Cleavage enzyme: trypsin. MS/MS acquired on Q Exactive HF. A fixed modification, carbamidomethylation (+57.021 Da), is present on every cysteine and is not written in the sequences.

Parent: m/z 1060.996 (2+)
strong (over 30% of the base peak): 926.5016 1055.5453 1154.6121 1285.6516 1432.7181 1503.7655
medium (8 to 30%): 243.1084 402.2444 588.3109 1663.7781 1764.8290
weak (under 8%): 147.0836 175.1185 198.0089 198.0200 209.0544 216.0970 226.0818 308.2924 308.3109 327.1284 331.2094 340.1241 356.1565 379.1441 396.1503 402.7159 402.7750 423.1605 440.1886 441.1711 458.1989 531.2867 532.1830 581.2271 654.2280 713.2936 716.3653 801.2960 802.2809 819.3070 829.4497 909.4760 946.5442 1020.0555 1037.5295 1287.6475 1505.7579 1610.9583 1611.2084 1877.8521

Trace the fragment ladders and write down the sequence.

Precursor (2+) at m/z 1060.996: neutral mass 2119.977 Da.

y series, C-terminal end first, starting from the mass of water plus a proton (19.018):
y1 175.1185: +156.1007 = R
y? 331.2094: +156.0909 = tentatively R, or G + V, order unknown
y? 402.2444: +71.0350 = A
y? 531.2867: +129.0423 = E
y? 588.3109: +57.0242 = G
y? 716.3653: +128.0544 = Q
y? 829.4497: +113.0844 = L/I
y? 926.5016: +97.0519 = P
y? 1055.5453: +129.0437 = E
y? 1154.6121: +99.0668 = V
y? 1285.6516: +131.0395 = M
y? 1432.7181: +147.0665 = F
y? 1503.7655: +71.0474 = A
y? 1663.7781: +160.0126 = C(+57.02)
y? 1764.8290: +101.0509 = T
Step from the last y ion to MH+: 356.16 = a stretch of undetermined residues

The b ions, taken from the N-terminus, build up from a proton (1.007):
b2 243.1084: +242.1011 = tentatively N + Q, order unknown
b4 458.1989: +215.0905 = tentatively N + T, or Q + S, order unknown

b 243.1084 plus y 1764.8290 differs from the neutral mass plus two protons by 114.05 = N

Result: [gap 242.1011]NTCAFMVEPLQGEA[gap 156.0909]R, incomplete where a mass is shown. L = Leu or Ile.

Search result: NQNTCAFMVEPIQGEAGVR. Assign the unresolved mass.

NQ accounts for the 242.1011 gap (calc. 242.102).
GV accounts for the 156.0909 gap (calc. 156.090).
Its calculated mass is 2119.978 Da, and the precursor gives 2119.977.

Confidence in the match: 99%
Interpreted peaks: 175.1185 (y1), 216.0970 (internal-NT), 226.0818 (b2-NH3), 243.1084 (b2), 331.2094 (y3), 340.1241 (b3-NH3), 379.1441 (internal-CAF), 402.2444 (y4), 440.1886 (b4-H2O), 441.1711 (b4-NH3), 458.1989 (b4), 531.2867 (y5), 588.3109 (y6), 716.3653 (y7), 819.3070 (b7-NH3), 829.4497 (y8), 909.4760 (y9-NH3), 926.5016 (y9), 1037.5295 (y10-H2O), 1055.5453 (y10), 1154.6121 (y11), 1285.6516 (y12), 1432.7181 (y13), 1503.7655 (y14), 1663.7781 (y15), 1764.8290 (y16)